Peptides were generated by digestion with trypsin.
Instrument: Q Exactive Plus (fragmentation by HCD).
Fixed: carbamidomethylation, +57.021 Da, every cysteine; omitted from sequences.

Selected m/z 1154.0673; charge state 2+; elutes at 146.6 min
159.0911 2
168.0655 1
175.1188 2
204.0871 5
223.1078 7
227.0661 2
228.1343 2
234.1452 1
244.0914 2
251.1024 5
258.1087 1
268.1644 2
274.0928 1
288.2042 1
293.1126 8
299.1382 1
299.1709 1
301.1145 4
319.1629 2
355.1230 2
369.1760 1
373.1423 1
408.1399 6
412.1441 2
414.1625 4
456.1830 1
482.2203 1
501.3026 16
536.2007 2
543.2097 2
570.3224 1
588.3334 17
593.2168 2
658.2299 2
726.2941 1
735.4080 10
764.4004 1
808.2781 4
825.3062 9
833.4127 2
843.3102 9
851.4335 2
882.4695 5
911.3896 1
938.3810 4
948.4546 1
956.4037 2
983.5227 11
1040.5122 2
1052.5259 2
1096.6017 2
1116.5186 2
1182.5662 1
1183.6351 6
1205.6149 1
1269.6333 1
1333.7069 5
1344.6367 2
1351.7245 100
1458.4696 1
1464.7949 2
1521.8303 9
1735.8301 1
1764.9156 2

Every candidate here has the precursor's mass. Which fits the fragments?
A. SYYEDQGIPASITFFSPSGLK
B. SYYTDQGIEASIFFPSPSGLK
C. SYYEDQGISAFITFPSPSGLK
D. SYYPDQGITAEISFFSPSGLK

A, SYYEDQGIPASITFFSPSGLK. Matches (b and y ions) = 17 for A, 4 for B, 12 for C and 6 for D.

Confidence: 99%
Ion assignments: {"y5": 501.3026, "y6": 588.3334, "y7": 735.4080, "y8": 882.4695, "y9": 983.5227, "y10": 1096.6017, "y11": 1183.6351, "y13": 1351.7245, "y14": 1464.7949, "y15": 1521.8303, "y17": 1764.9156, "b2": 251.1024, "b3": 414.1625, "b4": 543.2097, "b5": 658.2299, "b7": 843.3102, "b8": 956.4037, "y6-18": 570.3224, "y13-18": 1333.7069, "b7-18": 825.3062, "b8-18": 938.3810, "a2": 223.1078, "internal DQ": 244.0914, "internal GIP": 268.1644, "internal YE": 293.1126, "internal QGI": 299.1709, "internal DQG": 301.1145, "internal YED": 408.1399, "internal YEDQ": 536.2007}